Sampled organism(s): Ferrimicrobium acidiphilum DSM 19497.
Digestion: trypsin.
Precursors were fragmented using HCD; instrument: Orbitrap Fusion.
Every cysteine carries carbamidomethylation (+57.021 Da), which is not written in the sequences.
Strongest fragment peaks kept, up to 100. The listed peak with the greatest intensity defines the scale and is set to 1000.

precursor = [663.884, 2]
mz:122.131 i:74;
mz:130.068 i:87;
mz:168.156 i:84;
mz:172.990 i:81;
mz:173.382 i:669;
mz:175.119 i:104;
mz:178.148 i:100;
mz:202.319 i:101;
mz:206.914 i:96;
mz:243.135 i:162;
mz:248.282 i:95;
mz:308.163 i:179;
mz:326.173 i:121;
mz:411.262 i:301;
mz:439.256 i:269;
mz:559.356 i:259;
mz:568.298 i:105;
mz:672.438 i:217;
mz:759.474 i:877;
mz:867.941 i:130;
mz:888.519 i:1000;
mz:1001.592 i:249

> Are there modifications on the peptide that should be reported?
Yes, as follows: cyclisation to pyroglutamate on the N-terminus.

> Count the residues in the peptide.
A total of 12 residues.

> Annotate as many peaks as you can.
175.119 is y1+ +R, 559.356 is y5+, 672.438 is y6+ +L, 759.474 is y7+ +S, 888.519 is y8+ +E, 1001.592 is y9+ +I, 326.173 is b3+ +(-17.03)-QTI, 439.256 is b4+ +I, 568.298 is b5+ +E, 308.163 is b3-H2O+, 411.262 is a4+, 243.135 is internal-IE

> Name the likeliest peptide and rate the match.
(-17.03)-QTIIESLTAIVR
Reliability: near certain, 99%
Could also be: none

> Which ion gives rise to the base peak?
Ion y8+ is the peak at m/z 888.519: the last 8 residues (ESLTAIVR), charge 1+.

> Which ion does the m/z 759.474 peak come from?
The ion y7+ gives the peak at m/z 759.474; it corresponds to the last 7 residues (SLTAIVR), charge 1+.

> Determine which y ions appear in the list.
y1, y5, y6, y7, y8 and y9.

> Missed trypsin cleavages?
No.